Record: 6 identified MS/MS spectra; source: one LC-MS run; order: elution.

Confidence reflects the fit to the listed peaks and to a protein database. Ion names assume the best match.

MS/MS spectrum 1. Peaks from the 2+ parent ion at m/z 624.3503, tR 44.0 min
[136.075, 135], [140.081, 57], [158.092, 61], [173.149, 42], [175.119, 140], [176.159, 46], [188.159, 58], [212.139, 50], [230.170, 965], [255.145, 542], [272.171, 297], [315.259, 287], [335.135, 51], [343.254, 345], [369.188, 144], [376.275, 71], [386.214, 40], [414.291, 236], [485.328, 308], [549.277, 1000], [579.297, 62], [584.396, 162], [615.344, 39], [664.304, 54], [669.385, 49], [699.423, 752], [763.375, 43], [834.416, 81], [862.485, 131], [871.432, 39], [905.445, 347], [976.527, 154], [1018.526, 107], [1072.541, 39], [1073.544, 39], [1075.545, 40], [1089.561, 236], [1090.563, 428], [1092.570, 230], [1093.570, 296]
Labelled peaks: y1 at 175.12, y2 at 272.17, y3 at 386.21, y4 at 549.28, y5 at 664.30, y6 at 763.38, y7 at 834.42, y8 at 905.45, b1 at 343.25, b2 at 414.29, b3 at 485.33, b4 at 584.40, b5 at 699.42, b6 at 862.49, b7 at 976.53, y1-17 at 158.09, y2-17 at 255.15, y3-17 at 369.19, a1 at 315.26, precursor-18^2 at 615.34, imm(Y) at 136.08, tag ion at 230.17
Call: (tmt)-IAAVDYNPR 99%
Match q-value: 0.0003

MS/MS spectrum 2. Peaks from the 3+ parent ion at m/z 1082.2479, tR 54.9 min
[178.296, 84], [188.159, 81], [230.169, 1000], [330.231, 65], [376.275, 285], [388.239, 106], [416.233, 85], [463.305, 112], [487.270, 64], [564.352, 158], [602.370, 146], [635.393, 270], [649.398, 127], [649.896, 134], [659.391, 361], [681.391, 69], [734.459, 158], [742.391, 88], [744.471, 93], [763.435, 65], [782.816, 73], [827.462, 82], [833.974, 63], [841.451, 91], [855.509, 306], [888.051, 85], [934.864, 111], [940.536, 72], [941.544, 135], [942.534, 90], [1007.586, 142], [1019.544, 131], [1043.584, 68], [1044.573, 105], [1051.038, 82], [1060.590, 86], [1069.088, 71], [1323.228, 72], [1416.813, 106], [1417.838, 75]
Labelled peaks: y1 at 376.28, y3 at 602.37, y4 at 659.39, y6 at 855.51, y7 at 942.53, y8 at 1043.58, b2 at 416.23, b3 at 487.27, b9^2 at 681.39, b16^2 at 1051.04, b6-64 at 742.39, a2 at 388.24, tag ion at 230.17
Call: (tmt)-GEAM(ox)ATVVK(tmt)PEESPAEVTSPVGPEK(tmt) with an M+2 precursor 90%
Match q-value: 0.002 | Protein: SR-related and CTD-associated factor 4 (Scaf4, Q7TSH6) | Position in protein: 1149-1173

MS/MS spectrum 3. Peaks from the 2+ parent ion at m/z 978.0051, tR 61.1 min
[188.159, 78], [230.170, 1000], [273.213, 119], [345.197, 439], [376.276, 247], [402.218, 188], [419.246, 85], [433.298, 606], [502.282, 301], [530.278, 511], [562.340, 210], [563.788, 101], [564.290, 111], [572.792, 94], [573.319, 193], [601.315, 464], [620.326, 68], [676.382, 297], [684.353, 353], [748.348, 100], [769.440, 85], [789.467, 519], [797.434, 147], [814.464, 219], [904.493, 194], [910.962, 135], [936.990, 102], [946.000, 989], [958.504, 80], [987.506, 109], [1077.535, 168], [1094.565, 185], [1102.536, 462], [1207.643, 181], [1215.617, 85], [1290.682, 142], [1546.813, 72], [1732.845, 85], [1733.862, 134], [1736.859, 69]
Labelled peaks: y1 at 376.28, y2 at 433.30, y3 at 562.34, y4 at 676.38, y5 at 789.47, y6 at 904.49, y7 at 1094.57, y8 at 1207.64, b1 at 345.20, b2 at 402.22, b3 at 530.28, b4 at 601.32, b5 at 748.35, y7-17 at 1077.54, y9-64 at 1290.68, y12-64 at 1546.81, b5-64 at 684.35, b6-64 at 797.43, b7-64 at 987.51, b8-64 at 1102.54, b9-64 at 1215.62, a3 at 502.28, a4 at 573.32, precursor-64^2 at 946.00, tag ion at 230.17
Call: (tmt)-DGQAM(ox)LW(kyn)DLNEGK(tmt) 90%
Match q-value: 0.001 | Protein: Small ribosomal subunit protein RACK1 (RACK1, P63244) | Position in protein: 213-225

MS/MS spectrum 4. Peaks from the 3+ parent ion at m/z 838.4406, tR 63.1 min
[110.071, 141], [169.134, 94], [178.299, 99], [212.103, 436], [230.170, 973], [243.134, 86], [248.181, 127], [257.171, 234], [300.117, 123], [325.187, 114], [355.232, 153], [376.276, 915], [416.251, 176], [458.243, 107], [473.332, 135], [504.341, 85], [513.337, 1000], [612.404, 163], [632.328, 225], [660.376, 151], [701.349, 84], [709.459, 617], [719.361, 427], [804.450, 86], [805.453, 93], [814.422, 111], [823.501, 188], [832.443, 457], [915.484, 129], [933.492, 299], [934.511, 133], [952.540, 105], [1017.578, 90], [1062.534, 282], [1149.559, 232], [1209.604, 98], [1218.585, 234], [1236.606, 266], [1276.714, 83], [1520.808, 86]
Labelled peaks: y1 at 376.28, y2 at 513.34, y2^2 at 257.17, y3 at 612.40, y4 at 709.46, y4^2 at 355.23, y5 at 823.50, y6 at 952.54, y9 at 1276.71, b1 at 416.25, b3 at 632.33, b4 at 719.36, b5 at 832.44, b6 at 933.49, b7 at 1062.53, b8 at 1149.56, b9 at 1236.61, b4-18 at 701.35, b5-18 at 814.42, b6-18 at 915.48, b9-18 at 1218.59, a5 at 804.45, internal PN at 212.10, internal LE at 243.13, internal PNL at 325.19, imm(H) at 110.07, tag ion at 230.17, a5 13C at 805.45
Call: (tmt)-WSESITESSPNLENPVHK(tmt) with an M+1 precursor 99%
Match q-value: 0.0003 | Protein: Versican core protein (Vcan, Q62059) | Position in protein: 1487-1504

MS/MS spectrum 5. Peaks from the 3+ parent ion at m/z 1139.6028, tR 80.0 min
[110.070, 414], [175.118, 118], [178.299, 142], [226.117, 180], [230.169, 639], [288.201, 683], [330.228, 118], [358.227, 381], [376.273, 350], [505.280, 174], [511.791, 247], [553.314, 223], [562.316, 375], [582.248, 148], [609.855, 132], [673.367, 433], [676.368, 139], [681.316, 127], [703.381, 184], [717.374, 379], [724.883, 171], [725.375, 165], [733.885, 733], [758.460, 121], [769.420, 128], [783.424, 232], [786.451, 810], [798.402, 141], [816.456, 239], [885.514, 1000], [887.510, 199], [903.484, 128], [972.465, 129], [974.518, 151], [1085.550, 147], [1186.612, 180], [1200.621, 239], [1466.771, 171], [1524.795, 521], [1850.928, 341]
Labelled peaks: y1 at 175.12, y2 at 288.20, y7 at 798.40, y9 at 972.47, y10 at 1085.55, y11 at 1186.61, y14 at 1524.80, y18 at 1850.93, b3 at 505.28, b5 at 673.37, b6 at 786.45, b7 at 885.51, b8^2 at 511.79, b9^2 at 562.32, b11^2 at 676.37, b12 at 1466.77, b12^2 at 733.89, b13^2 at 783.42, b9-18^2 at 553.31, b10-18^2 at 609.86, b12-18^2 at 724.88, a6 at 758.46, internal PQ at 226.12, imm(H) at 110.07, tag ion at 230.17
Call: (tmt)-TSSPALVHTLDDVPSAAPQLTLSSPNPSDIR with an M+1 precursor 99%
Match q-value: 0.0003 | Protein: Immunoglobulin superfamily DCC subclass member 4 (Igdcc4, Q9EQS9) | Position in protein: 513-543

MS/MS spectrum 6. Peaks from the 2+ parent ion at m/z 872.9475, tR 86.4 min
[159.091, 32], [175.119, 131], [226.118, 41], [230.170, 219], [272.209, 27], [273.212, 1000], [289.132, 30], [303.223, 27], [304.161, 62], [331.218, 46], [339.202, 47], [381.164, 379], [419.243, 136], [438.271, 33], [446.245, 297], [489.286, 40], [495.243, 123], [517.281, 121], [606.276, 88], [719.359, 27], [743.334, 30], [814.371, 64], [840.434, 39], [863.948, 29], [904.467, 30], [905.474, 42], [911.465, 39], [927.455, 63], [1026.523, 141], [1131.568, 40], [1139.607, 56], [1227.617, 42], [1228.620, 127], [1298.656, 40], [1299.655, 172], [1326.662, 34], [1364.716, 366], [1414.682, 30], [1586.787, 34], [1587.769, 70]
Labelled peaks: y1 at 175.12, y3 at 419.24, y7 at 904.47, y10 at 1227.62, y11 at 1298.66, b1 at 331.22, b2 at 446.25, b3 at 517.28, b6 at 840.43, b7 at 911.47, y2-17 at 289.13, a1 at 303.22, a3 at 489.29, imm(W) at 159.09, tag ion at 230.17, y7 13C at 905.47, y10 13C at 1228.62, y11 13C at 1299.66
Call: (tmt)-TDAPPEALWDIMR with an M+1 precursor 90%
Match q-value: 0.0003 | Protein: tRNA (guanine(26)-N(2))-dimethyltransferase (Trmt1, Q3TX08) | Position in protein: 487-499

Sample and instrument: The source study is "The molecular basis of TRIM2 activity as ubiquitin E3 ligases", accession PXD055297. The study covers Homo sapiens and Mus musculus. Proteolytic enzyme: trypsin. The data were collected using HCD fragmentation.